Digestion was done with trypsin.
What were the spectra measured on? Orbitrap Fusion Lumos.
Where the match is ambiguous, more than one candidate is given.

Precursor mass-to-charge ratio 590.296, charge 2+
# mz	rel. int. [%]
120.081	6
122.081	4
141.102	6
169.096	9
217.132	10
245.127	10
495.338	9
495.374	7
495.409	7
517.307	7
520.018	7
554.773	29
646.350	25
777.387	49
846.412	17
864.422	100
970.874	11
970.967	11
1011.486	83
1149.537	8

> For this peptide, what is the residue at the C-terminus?
R, arginine.

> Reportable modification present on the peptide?
No reportable modification.

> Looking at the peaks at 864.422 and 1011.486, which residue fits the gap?
Measured gap 147.064 versus residue mass 147.068: a match to phenylalanine (F).

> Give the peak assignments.
y4 at 517.307 | y5 at 646.350 | y6 at 777.387 | y7 at 864.422 | y8 at 1011.486 | y9^2 at 554.773 | b2 at 169.096 | y7-18 at 846.412 | a2 at 141.102 | internal PF-28 at 217.132 | internal PF at 245.127 | Imm-F at 120.081

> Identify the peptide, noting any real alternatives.
APFSMEQITR (firm)

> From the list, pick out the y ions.
y4, y5, y6, y7, y8 and y9.